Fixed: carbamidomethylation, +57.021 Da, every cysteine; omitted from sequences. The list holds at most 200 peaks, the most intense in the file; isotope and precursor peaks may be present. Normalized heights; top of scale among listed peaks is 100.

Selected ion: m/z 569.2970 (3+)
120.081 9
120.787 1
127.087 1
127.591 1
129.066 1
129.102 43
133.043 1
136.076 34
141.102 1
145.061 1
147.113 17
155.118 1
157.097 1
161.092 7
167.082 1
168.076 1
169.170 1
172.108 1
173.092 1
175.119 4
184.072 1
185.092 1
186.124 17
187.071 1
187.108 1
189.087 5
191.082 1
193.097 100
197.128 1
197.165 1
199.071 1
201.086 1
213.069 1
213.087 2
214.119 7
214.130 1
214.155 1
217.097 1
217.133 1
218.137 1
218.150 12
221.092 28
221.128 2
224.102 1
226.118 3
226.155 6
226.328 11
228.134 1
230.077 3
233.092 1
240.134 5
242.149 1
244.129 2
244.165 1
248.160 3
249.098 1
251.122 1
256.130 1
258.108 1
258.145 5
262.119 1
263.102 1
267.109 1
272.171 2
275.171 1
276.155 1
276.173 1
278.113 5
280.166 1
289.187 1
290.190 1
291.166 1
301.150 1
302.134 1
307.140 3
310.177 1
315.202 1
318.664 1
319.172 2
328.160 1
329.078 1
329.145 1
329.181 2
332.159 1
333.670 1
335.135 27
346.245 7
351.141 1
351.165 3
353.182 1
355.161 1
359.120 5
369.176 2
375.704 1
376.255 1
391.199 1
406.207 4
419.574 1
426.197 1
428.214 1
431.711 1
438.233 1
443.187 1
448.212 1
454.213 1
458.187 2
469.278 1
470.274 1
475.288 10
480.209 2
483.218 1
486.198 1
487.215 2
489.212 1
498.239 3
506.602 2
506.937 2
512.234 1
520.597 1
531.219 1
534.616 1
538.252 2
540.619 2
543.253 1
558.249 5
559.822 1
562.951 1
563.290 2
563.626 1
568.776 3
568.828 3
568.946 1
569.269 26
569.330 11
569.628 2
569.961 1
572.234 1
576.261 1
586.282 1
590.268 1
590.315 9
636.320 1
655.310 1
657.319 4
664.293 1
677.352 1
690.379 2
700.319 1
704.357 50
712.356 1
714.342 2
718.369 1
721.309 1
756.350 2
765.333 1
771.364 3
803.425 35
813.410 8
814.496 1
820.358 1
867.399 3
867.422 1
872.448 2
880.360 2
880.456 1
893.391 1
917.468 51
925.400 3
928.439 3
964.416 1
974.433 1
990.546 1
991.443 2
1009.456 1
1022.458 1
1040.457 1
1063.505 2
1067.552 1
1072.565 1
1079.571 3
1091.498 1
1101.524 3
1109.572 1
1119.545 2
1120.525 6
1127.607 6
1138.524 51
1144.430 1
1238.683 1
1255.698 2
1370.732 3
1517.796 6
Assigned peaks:
  120.081 imm F
  129.102 y1-18
  147.113 y1
  161.092 a2
  189.087 b2
  248.160 y2
  376.255 y3
  506.602 y13^3
  506.937 y13^3 iso1
  563.290 precursor-18^3
  563.626 precursor-18^3 iso1
  677.352 y12-17^2
  690.379 y6
  1127.607 y10
  1238.683 y11-17
  1255.698 y11
  1370.732 y12
  1517.796 y13
Best hit: STFDKPKPDGEQKTK
Estimated probability: 90%
Alternative assignments: none in contention
Calculated monoisotopic mass: 1704.8683 Da
Precursor error: +0.5 ppm
Matched intensity: 14%
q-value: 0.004
Organism: Rattus norvegicus
Order not shown by the fragments: S1-T2, P6-D9, G10-Q12

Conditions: Taxonomy: Rattus norvegicus. The sample: strain: Brown Norway; material: visual cortex; treatment: orchiectomy. Digestion of the proteins employed trypsin. Source instrument: Orbitrap Exploris 480.